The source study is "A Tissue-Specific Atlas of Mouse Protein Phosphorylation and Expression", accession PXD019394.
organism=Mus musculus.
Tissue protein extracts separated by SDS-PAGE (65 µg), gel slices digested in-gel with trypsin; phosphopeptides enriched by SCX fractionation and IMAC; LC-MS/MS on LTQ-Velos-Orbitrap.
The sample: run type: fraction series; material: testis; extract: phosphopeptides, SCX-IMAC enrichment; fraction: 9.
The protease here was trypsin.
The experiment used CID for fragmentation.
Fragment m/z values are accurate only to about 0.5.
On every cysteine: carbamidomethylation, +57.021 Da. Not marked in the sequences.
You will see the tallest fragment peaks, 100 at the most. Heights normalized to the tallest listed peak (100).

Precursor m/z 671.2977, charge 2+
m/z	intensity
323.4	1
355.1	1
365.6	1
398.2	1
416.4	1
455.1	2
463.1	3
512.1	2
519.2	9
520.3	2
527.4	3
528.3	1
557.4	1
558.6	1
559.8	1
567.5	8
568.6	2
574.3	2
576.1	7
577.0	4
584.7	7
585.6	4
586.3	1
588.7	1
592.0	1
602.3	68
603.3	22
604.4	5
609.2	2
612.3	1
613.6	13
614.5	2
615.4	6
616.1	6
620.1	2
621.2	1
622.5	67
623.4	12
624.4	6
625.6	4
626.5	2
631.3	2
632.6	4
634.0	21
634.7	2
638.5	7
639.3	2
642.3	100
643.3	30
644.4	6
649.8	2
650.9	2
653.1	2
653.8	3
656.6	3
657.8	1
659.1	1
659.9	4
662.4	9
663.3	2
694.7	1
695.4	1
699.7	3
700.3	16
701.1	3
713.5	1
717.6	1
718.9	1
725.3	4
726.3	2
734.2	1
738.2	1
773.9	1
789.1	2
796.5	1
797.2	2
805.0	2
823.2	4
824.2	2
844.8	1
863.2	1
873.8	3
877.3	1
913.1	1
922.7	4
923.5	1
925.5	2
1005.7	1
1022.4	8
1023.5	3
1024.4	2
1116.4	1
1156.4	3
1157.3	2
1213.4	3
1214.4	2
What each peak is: 642.3 is y6 | 823.2 is y7 +T[+79.9663] | 1156.4 is y9 +WF | 1213.4 is y10 +G | 519.2 is b4 | 700.3 is b5 +T[+79.9663] | 1022.4 is b8 +PPK | 634.0 is b10^2+ +ED | 725.3 is y7-H3PO4 | 602.3 is b5-H3PO4 | 584.7 is b10-H3PO4^2+ | 622.5 is parent-H3PO4^2+ | 662.4 is parent-H2O^2+ | 520.3 is b4 iso1 | 603.3 is b5-H3PO4 iso1 | 643.3 is y6 iso1 | 701.1 is b5 iso1 | 824.2 is y7 iso1 | 1023.5 is b8 iso1 | 1157.3 is y9 iso1 | 1214.4 is y10 iso1
Top candidate: KGWFT[+79.9663]PPKEDG (99%)
Modified residues: phosphorylation on T5
Formula: C59H85N14O20P
Share of listed intensity explained: 66%
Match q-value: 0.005
Protein's organism: Mus musculus
Order taken from the database: W3-F4, P6-K8, E9-D10